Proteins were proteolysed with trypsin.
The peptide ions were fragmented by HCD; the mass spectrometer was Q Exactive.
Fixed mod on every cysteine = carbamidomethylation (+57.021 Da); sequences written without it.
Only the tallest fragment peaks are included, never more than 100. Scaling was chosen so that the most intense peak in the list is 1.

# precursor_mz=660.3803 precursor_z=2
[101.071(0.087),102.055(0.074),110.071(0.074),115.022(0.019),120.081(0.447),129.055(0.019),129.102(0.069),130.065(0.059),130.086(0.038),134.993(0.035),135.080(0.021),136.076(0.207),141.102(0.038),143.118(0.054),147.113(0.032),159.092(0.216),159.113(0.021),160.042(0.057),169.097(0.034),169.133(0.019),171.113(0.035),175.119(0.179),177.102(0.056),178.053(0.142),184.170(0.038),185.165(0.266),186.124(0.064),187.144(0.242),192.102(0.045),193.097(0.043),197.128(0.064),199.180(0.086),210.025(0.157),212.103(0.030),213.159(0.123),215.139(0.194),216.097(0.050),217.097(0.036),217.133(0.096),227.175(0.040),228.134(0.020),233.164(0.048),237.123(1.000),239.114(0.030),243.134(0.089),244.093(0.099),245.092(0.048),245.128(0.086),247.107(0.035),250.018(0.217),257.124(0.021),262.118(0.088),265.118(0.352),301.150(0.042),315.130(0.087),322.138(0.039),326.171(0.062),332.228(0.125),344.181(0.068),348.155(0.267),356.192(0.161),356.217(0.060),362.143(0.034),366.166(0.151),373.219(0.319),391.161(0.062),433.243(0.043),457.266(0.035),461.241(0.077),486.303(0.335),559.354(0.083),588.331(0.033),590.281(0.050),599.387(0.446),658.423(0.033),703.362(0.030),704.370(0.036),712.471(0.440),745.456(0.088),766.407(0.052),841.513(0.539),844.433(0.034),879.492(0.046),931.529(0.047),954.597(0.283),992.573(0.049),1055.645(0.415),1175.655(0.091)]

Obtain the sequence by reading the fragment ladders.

The precursor at m/z 660.3803, charge 2+, has a neutral mass of 1318.746 Da.

y ions in order from the C-terminus, measured from water plus a proton (19.018):
y1 175.119: +156.101 = R
y3 373.219: +198.100 = a gap (could be P + T, in either order)
y4 486.303: +113.084 = L/I
y5 599.387: +113.084 = L/I
y6 712.471: +113.084 = L/I
y7 841.513: +129.042 = E
y8 954.597: +113.084 = L/I
y9 1055.645: +101.048 = T
Taking the last y ion from MH+ leaves 264.11 = a gap (could be T + Y, in either order)

In the b series, reading runs from the N-terminus and begins at a proton (1.007):
b2 265.118: +264.111 = a gap (could be T + Y, in either order)
b3 366.166: +101.048 = T

That gives (264.111 Da)TLELLL(198.100 Da)R; these steps do not settle the rest. Each L may be isoleucine.

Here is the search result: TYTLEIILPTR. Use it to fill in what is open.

Gap 264.111 -> TY (264.111)
Gap 198.100 -> PT (198.100)
Peptide mass: 1318.750 Da (calculated).

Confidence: 99%
Fragment matches: y1 +R 175.12 | y3 +PT 373.22 | y4 +L 486.30 | y5 +I 599.39 | y6 +I 712.47 | y7 +E 841.51 | y8 +L 954.60 | y9 +T 1055.65 | b2 +TY 265.12 | b3 +T 366.17 | y3-NH3 356.19 | b2-H2O 247.11 | b3-H2O 348.16 | b4-H2O 461.24 | b5-H2O 590.28 | b6-H2O 703.36 | a2 237.12 | TL-CO internal 187.14 | TL-H2O internal 197.13 | II-CO internal 199.18 | TL internal 215.14 | II internal 227.18 | LE internal 243.13 | TLE-H2O internal 326.17 | TLE internal 344.18 | LEI internal 356.22 | TLEI internal 457.27 | imm E 102.06 | imm Y 136.08